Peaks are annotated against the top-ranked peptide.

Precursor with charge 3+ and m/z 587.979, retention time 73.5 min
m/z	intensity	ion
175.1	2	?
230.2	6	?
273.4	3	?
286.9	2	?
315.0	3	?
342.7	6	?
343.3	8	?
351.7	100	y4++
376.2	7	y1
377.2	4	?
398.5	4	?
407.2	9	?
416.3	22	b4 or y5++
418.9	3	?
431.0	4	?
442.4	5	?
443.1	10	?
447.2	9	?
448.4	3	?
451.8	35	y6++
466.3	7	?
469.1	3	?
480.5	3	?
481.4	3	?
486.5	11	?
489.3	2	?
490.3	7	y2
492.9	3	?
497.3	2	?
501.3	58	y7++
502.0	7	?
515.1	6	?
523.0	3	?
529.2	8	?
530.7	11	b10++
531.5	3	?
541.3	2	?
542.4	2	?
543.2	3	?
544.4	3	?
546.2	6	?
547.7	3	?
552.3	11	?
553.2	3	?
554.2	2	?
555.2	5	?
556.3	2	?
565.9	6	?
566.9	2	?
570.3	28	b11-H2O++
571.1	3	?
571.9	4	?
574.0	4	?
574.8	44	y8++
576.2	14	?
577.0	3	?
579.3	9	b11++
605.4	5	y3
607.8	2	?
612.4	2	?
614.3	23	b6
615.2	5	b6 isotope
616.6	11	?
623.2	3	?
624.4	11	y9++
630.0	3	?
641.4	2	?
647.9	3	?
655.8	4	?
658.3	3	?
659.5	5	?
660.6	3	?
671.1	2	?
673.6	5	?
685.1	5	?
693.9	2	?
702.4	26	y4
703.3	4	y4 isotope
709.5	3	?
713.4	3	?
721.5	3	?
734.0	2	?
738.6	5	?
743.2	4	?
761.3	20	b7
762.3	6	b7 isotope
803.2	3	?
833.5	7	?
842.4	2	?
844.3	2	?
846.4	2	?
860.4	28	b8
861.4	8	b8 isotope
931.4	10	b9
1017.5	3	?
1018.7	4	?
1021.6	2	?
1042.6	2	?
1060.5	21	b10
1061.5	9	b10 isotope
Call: TGQEVVFVAEPDNK[+229.1629]
Confidence in the match: very high
Chemical formula: C75[13C]4H125N18[15N]O26 | Monoisotopic mass: 1760.9148 Da | Intensity explained: 61% | Bond coverage: 9 of 13 | From protein: Dolichyl-diphosphooligosaccharide--protein glycosyltransferase subunit 2 (RPN2, P04844) | Location: 443-456 | Taxon: Homo sapiens | Residues whose order the peaks leave open: T1-V5

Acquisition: Sample origin: Homo sapiens. Chemoproteomic target identification for a tau-aggregate clearing compound: SH-SY5Y cells were treated with photoaffinity/alkyne probe compounds with or without excess competitor compound, and probe-labelled proteins were enriched and quantified by TMT multiplexing. The study aims to find the protein targets (e.g. ER thioredoxin-domain proteins) that mediate tau aggregate clearance. Conditions of this sample: strain: SH-SY5Y; material: cell lysate; extract: streptavidin enrichment of probe-labelled proteins. Proteins were digested with trypsin. The fragmentation method was CID, and the measurements were made on Orbitrap Fusion Lumos. Expect fragment mass errors of up to 0.5 m/z.